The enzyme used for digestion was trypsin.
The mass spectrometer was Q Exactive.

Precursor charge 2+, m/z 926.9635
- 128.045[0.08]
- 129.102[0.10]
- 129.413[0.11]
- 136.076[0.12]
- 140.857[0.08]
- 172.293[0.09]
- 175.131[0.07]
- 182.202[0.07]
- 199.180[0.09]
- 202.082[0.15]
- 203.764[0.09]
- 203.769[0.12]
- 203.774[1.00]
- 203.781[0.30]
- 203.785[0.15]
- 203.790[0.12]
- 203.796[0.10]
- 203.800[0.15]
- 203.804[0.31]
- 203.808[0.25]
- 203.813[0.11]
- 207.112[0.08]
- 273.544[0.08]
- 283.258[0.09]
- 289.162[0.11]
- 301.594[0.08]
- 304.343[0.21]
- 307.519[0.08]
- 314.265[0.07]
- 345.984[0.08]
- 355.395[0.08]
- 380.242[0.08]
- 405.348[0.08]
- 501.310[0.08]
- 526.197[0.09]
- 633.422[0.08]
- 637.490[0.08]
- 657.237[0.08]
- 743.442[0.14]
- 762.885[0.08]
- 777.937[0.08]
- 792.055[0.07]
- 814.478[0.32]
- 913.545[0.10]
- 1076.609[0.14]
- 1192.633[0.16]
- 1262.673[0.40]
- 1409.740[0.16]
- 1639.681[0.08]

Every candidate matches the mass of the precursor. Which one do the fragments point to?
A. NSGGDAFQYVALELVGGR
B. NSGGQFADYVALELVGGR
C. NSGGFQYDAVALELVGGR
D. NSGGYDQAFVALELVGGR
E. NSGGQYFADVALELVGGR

Option B. Per candidate, the matched b and y ions number 7 for A, 9 for B, 7 for C, 6 for D and 7 for E.

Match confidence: 0.99
Ions assigned:
y3	289.162
y5	501.310
y7	743.442
y8	814.478
y9	913.545
y10	1076.609
y12	1262.673
y13	1409.740
b2	202.082
imm Y	136.076